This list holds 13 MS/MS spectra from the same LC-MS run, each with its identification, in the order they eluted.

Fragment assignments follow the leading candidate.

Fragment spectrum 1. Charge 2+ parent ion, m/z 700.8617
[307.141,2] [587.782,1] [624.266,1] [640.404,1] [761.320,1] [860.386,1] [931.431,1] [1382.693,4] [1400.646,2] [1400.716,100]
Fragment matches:
m/z 307.141: y2
m/z 624.266: y5
m/z 761.320: y6
m/z 860.386: y7
m/z 931.431: y8
m/z 640.404: b6
m/z 1400.716: precursor
Sequence: KVLEAVHTTDC[+57.0215]K [probable]
Modifications: carbamidomethylation on C11
Theoretical neutral mass: 1399.7129 Da
Mass error: -2.9 ppm
Bonds covered: 5 of 11
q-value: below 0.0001
Observed mass: 1399.709 Da

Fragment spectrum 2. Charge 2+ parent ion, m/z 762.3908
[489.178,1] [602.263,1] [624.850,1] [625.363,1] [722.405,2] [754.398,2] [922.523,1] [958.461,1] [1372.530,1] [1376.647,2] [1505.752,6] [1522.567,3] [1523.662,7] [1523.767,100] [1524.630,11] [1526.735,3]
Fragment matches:
m/z 722.405: y6
m/z 922.523: y8
m/z 624.850: y11^2
m/z 489.178: b4
m/z 602.263: b5
m/z 958.461: b8
m/z 1523.767: precursor
Sequence: C[+57.0215]DVNISLRPHGQK [probable]
Modifications: carbamidomethylation on C1
Theoretical neutral mass: 1522.7674 Da
Mass error: -0.3 ppm
Bonds covered: 5 of 12
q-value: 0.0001
Observed mass: 1522.767 Da

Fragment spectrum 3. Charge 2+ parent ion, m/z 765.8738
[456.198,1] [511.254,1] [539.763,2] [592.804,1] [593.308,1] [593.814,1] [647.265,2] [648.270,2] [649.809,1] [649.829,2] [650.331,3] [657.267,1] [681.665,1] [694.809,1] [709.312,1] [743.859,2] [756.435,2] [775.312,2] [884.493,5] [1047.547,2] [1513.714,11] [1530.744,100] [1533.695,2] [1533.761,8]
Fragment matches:
m/z 756.435: y7
m/z 884.493: y8
m/z 1047.547: y9
m/z 592.804: y10^2
m/z 649.829: y11^2
m/z 647.265: b5
m/z 775.312: b6
m/z 1530.744: precursor
m/z 593.308: y10^2 iso1
m/z 593.814: y10^2 iso2
m/z 650.331: y11^2 iso1
Sequence: TMNHYQNGPTVIR [probable]
Modifications: none
Theoretical neutral mass: 1529.7409 Da
Mass error: -5.1 ppm
Bonds covered: 5 of 12
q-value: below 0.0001
Observed mass: 1529.733 Da

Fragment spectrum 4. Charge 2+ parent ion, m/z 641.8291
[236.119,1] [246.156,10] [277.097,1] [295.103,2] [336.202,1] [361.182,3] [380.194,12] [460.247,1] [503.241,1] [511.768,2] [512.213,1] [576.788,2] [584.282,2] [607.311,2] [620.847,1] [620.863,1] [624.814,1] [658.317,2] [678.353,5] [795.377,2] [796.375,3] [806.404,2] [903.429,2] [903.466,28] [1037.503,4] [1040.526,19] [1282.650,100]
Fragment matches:
m/z 246.156: y2
m/z 361.182: y3
m/z 460.247: y4
m/z 607.311: y5
m/z 678.353: y6
m/z 806.404: y7
m/z 903.466: y8
m/z 1040.526: y9
m/z 380.194: b3
m/z 1037.503: b9
m/z 511.768: y9-18^2
m/z 1282.650: precursor
m/z 658.317: PQAFVD internal
Sequence: IEHPQAFVDAR [secure]
Modifications: none
Theoretical neutral mass: 1281.6466 Da
Mass error: -2.3 ppm
Bonds covered: 8 of 10
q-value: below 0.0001
Observed mass: 1281.644 Da

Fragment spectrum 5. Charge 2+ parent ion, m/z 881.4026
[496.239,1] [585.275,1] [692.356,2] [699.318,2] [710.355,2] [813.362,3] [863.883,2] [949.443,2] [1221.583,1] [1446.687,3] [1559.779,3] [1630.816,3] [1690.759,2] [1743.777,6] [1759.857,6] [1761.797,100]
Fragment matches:
m/z 496.239: y4
m/z 692.356: y6
m/z 949.443: y8
m/z 1690.759: y15
m/z 585.275: b6
m/z 699.318: b7
m/z 813.362: b8
m/z 1761.797: precursor
Sequence: AHGATFNNPC[+57.0215]PVYDAK [probable]
Modifications: carbamidomethylation on C10
Theoretical neutral mass: 1760.7941 Da
Mass error: -1.9 ppm
Bonds covered: 6 of 15
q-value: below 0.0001
Observed mass: 1760.791 Da

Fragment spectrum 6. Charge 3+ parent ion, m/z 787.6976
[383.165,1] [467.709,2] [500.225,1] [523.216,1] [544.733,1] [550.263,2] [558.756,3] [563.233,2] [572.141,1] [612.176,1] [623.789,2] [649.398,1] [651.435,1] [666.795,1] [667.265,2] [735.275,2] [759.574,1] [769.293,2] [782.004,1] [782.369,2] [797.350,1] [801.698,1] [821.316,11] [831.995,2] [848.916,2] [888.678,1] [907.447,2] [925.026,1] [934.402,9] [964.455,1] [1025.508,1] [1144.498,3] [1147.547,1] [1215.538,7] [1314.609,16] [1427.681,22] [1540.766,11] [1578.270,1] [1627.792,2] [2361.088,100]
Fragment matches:
m/z 563.233: y5
m/z 821.316: y8
m/z 934.402: y9
m/z 467.709: y9^2
m/z 667.265: b6
m/z 523.216: b10^2
m/z 1144.498: b11
m/z 1215.538: b12
m/z 1314.609: b13
m/z 1427.681: b14
m/z 1540.766: b15
m/z 1627.792: b16
m/z 964.455: b19^2
m/z 907.447: y18-18^2
m/z 2361.088: precursor
Sequence: VGDEEHPHSGVAVLISNGEDGDK [probable]
Modifications: none
Theoretical neutral mass: 2360.0880 Da
Mass error: -7.2 ppm
Bonds covered: 10 of 22
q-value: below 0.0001
Observed mass: 2360.071 Da

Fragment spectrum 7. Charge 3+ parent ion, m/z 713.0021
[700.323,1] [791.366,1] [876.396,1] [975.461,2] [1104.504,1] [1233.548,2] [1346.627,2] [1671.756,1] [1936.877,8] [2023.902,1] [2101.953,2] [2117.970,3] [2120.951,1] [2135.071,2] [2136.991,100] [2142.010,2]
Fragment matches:
m/z 791.366: y6
m/z 1671.756: y14
m/z 1936.877: y16
m/z 2023.902: y17
m/z 876.396: b8
m/z 975.461: b9
m/z 1104.504: b10
m/z 1233.548: b11
m/z 1346.627: b12
m/z 2136.991: precursor
Sequence: LSHQDSAHVEEIQDMIER [probable]
Modifications: none
Theoretical neutral mass: 2135.9906 Da
Mass error: -2.9 ppm
Bonds covered: 8 of 17
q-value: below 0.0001
Observed mass: 2135.984 Da

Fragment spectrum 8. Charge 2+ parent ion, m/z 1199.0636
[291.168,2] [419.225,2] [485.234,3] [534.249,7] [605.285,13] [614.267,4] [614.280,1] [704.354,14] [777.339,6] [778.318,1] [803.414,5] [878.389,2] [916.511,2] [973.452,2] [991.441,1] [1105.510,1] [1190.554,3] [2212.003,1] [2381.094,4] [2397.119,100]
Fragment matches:
m/z 291.168: y3
m/z 419.225: y4
m/z 534.249: y5
m/z 605.285: y6
m/z 704.354: y7
m/z 803.414: y8
m/z 916.511: y9
m/z 485.234: b5
m/z 614.280: b6
m/z 777.339: b7
m/z 878.389: b8
m/z 1105.510: b10
m/z 973.452: b9-18
m/z 1190.554: precursor-17^2
m/z 2397.119: precursor
Sequence: ALDGQEYTLNC[+57.0215]TDLVVADQSGK [secure]
Modifications: carbamidomethylation on C11
Theoretical neutral mass: 2396.1166 Da
Mass error: -1.6 ppm
Bonds covered: 12 of 21
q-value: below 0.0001
Observed mass: 2396.113 Da

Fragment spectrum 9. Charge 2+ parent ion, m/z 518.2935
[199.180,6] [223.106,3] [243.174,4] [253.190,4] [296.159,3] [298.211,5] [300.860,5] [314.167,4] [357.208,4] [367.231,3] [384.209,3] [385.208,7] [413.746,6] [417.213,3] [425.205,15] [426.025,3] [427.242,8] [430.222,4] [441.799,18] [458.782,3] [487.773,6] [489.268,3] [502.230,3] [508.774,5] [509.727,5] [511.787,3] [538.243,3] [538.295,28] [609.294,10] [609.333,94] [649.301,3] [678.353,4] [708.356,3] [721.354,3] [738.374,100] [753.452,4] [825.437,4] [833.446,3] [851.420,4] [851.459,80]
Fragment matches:
m/z 538.295: y4
m/z 609.333: y5
m/z 738.374: y6
m/z 851.459: y7
m/z 298.211: b3
m/z 721.354: y6-17
m/z 833.446: y7-18
m/z 296.159: LEA-18 internal
m/z 314.167: LEA internal
Sequence: AILEALSYR [secure]
Modifications: none
Theoretical neutral mass: 1034.5760 Da
Mass error: -3.5 ppm
Bonds covered: 4 of 8
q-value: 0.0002
Observed mass: 1034.572 Da

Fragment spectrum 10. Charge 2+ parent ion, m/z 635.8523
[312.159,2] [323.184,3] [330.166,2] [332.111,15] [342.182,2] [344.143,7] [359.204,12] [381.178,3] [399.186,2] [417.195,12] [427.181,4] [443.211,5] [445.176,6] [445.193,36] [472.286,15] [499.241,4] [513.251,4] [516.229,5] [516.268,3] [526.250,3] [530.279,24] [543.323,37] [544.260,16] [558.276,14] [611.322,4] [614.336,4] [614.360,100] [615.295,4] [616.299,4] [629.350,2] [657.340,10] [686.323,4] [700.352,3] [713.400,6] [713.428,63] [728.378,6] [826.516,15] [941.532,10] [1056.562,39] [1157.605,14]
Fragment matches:
m/z 359.204: y3
m/z 472.286: y4
m/z 543.323: y5
m/z 614.360: y6
m/z 713.428: y7
m/z 826.516: y8
m/z 941.532: y9
m/z 1056.562: y10
m/z 1157.605: y11
m/z 330.166: b3
m/z 445.193: b4
m/z 558.276: b5
m/z 657.340: b6
m/z 728.378: b7
m/z 342.182: y3-17
m/z 312.159: b3-18
m/z 427.181: b4-18
m/z 417.195: a4
m/z 530.279: a5
m/z 629.350: a6
m/z 344.143: DDL internal
m/z 443.211: DDLV internal
Sequence: ITDDLVAAISPR [secure]
Modifications: none
Theoretical neutral mass: 1269.6929 Da
Mass error: -2.2 ppm
Bonds covered: 9 of 11
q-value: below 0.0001
Observed mass: 1269.690 Da

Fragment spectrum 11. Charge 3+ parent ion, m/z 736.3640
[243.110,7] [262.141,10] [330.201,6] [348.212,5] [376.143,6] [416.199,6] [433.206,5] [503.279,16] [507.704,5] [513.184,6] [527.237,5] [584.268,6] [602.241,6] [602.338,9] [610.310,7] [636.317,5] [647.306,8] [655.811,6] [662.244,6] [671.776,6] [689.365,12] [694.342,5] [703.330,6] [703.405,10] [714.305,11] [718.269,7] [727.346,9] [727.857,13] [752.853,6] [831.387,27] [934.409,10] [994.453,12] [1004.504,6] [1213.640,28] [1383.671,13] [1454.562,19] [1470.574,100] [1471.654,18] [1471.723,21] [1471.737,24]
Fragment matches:
m/z 262.141: y2
m/z 503.279: y4
m/z 703.405: y6
m/z 1213.640: y11
m/z 831.387: b7
m/z 994.453: b8
m/z 714.305: b6-18
Sequence: MEQETLVYPLADNTVLQDK [probable]
Modifications: none
Theoretical neutral mass: 2206.0828 Da
Mass error: -5.7 ppm
Bonds covered: 5 of 18
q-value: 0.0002
Observed mass: 2206.070 Da

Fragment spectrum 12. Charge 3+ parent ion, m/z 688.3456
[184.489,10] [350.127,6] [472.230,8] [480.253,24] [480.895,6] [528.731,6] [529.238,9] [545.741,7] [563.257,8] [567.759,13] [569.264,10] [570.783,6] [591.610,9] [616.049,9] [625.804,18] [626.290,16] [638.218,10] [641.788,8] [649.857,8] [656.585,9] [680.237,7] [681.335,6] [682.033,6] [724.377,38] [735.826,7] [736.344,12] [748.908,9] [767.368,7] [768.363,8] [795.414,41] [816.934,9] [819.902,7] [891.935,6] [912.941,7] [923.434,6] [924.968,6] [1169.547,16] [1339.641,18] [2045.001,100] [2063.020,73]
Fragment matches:
m/z 480.253: y4
m/z 724.377: y6
m/z 795.414: y7
m/z 528.731: b9^2
m/z 1169.547: b10
m/z 1339.641: b12
m/z 625.804: b11-18^2
m/z 626.290: b11-17^2
m/z 2063.020: precursor
Sequence: QSTDHKEETLVAMLASFR [probable]
Modifications: none
Theoretical neutral mass: 2062.0153 Da
Mass error: -0.2 ppm
Bonds covered: 5 of 17
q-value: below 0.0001
Observed mass: 2062.015 Da

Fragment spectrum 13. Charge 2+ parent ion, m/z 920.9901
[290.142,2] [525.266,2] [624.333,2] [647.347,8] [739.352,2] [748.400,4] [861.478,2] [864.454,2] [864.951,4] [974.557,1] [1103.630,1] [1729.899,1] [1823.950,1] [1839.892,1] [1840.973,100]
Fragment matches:
m/z 290.142: y2
m/z 647.347: y5
m/z 748.400: y6
m/z 861.478: y7
m/z 974.557: y8
m/z 864.454: y15^2
m/z 525.266: b5
m/z 624.333: b6
m/z 739.352: b7
m/z 1840.973: precursor
Sequence: IPADQVDQLLTPIFDR [secure]
Modifications: none
Theoretical neutral mass: 1839.9731 Da
Mass error: -4.0 ppm
Bonds covered: 9 of 15
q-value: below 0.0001
Observed mass: 1839.966 Da

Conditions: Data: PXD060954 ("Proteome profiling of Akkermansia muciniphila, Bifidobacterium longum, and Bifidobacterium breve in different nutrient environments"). Origin (species): Akkermansia muciniphila ATCC BAA-835. Experimental condition: strain: ATCC BAA-835; treatment: monoculture; medium: BHI base medium; material: cell pellet; time: 24 h. Protein digestion was performed with trypsin. The instrument was timsTOF Pro.